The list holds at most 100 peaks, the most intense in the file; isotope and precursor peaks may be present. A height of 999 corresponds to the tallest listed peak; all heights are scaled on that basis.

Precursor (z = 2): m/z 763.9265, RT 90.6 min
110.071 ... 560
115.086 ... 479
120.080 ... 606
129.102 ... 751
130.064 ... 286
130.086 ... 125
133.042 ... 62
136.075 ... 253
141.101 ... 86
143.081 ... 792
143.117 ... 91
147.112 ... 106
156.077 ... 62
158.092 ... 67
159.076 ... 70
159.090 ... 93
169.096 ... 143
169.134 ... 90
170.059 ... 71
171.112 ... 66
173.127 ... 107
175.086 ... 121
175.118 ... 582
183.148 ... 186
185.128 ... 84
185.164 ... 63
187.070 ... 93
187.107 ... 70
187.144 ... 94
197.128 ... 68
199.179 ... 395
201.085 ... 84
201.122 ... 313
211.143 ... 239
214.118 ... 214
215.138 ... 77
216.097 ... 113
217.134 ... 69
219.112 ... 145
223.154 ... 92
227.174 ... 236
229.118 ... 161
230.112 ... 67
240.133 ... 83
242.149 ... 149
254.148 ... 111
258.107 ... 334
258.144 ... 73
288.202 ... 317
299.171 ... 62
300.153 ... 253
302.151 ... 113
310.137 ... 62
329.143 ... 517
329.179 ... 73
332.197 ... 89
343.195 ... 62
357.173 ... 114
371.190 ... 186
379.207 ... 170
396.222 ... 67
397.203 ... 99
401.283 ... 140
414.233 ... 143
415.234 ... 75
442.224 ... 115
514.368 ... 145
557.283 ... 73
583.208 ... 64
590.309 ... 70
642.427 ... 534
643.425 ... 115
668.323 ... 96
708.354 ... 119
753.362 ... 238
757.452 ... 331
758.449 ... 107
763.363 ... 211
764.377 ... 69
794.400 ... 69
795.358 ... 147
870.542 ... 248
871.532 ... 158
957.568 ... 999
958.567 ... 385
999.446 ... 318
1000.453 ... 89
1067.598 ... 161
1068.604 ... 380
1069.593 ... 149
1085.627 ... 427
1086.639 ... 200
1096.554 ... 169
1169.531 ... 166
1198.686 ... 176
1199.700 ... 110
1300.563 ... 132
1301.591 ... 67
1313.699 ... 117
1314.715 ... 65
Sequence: AAADLQSLDQLILR 0.99
Calculated mass: 1525.8464 Da; Intensity explained: 44%; Bond coverage: 12 of 13; From protein: Chromosome partition protein Smc (smc, A0A0K2G869); Residues: 479-492; Stretches of unproven order: none
Identified fragments: {"115.086": "a2", "143.081": "b2", "158.092": "y1-NH3", "175.118": "y1", "214.118": "b3", "258.107": "int. AAD", "288.202": "y2", "300.153": "int. ADL", "329.143": "b4", "329.179": "int. LQS", "357.173": "int. DLQ", "371.190": "int. AADL", "401.283": "y3", "414.233": "a5", "415.234": "a5 13C", "442.224": "b5", "514.368": "y4", "642.427": "y5", "643.425": "y5 13C", "757.452": "y6", "758.449": "y6 13C", "870.542": "y7", "957.568": "y8", "958.567": "y8 13C", "1068.604": "y9-NH3", "1085.627": "y9", "1086.639": "y9 13C"}

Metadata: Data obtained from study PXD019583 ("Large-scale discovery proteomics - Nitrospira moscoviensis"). The material is from Nitrospira moscoviensis. Recorded for this sample: run type: fraction series; strain: M-1; genome: NZ_CP011801.1; material: cells; medium: NOB mineral salts medium with nitrite; setting: membrane bioreactor, steady state; extract: soluble protein fraction, high pH reversed-phase fractionated; fraction: high pH fraction 6. The protease used was trypsin. Acquired on Q Exactive.